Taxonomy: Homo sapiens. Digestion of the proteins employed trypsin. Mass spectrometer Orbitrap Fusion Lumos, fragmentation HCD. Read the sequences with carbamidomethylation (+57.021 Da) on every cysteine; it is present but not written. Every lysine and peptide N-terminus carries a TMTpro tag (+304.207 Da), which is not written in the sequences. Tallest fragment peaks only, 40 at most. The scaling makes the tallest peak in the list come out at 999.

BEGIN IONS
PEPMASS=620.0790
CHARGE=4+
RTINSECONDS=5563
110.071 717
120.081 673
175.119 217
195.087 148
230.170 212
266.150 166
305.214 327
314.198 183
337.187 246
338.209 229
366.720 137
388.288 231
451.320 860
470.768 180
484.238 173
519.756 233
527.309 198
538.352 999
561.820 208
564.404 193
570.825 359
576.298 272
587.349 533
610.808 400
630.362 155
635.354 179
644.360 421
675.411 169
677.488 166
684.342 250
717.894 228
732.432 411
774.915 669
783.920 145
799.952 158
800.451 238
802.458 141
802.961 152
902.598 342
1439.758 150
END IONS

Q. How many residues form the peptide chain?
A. 16 residues long.

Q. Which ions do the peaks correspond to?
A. imm. H = 110.071 | imm. F = 120.081 | internal GH = 195.087 | intact tag = 305.214 | b3-H3PO4++ = 314.198 | y3++ = 338.209 | y4++ = 366.720 | y1 = 451.320 | b6-H3PO4++ = 470.768 | b5++ = 484.238 | b6++ = 519.756 | b7-H3PO4++ = 527.309 | y2 = 538.352 | b8-H3PO4++ = 570.825 | b7++ = 576.298 | b8-H2O++ = 610.808 | b9-H3PO4++ = 644.360 | y3 = 675.411 | b9-H2O++ = 684.342 | b10-H3PO4++ = 717.894 | y4 = 732.432 | b11-H3PO4++ = 774.915

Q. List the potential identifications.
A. RPS[Phospho]QNAISFFNVGHSK
Probability correct: 99%

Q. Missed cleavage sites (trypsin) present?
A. None.